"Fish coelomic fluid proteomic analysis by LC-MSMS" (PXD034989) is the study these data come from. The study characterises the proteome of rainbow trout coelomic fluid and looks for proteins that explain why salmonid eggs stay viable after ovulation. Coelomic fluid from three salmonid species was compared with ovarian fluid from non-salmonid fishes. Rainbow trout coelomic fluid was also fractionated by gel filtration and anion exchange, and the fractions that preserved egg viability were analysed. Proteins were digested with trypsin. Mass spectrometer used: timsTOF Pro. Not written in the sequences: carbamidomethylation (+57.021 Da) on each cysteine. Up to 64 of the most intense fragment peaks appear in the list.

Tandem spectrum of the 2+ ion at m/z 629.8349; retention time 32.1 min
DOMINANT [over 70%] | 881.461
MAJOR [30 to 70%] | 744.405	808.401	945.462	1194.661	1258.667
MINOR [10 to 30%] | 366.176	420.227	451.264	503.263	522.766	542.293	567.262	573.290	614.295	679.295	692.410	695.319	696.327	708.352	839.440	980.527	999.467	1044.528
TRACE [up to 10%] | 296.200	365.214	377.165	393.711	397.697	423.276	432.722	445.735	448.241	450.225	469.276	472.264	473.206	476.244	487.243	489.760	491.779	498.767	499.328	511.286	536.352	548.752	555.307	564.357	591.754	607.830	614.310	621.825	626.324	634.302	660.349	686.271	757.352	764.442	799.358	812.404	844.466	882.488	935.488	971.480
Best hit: ITVHLQM[Oxidation]CIK
Match probability: 99%
Competing matches: n/a
PTMs: oxidation on M7; Elemental formula: C54H95N15O15S2; Calculated mass: 1257.6574 Da; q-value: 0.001; Residues whose order the peaks leave open: I9-K10
Fragment matches: 420.227 (y3); 567.262 (y4); 695.319 (y5); 808.401 (y6); 945.462 (y7); 1044.528 (y8); 522.766 (y8^2+); 573.290 (y9^2+); 451.264 (b4); 692.410 (b6); 839.440 (b7); 999.467 (b8); 503.263 (y4-CH4SO); 744.405 (y6-CH4SO); 881.461 (y7-CH4SO); 980.527 (y8-CH4SO); 296.200 (b3-H2O); 971.480 (a8); 1258.667 (precursor)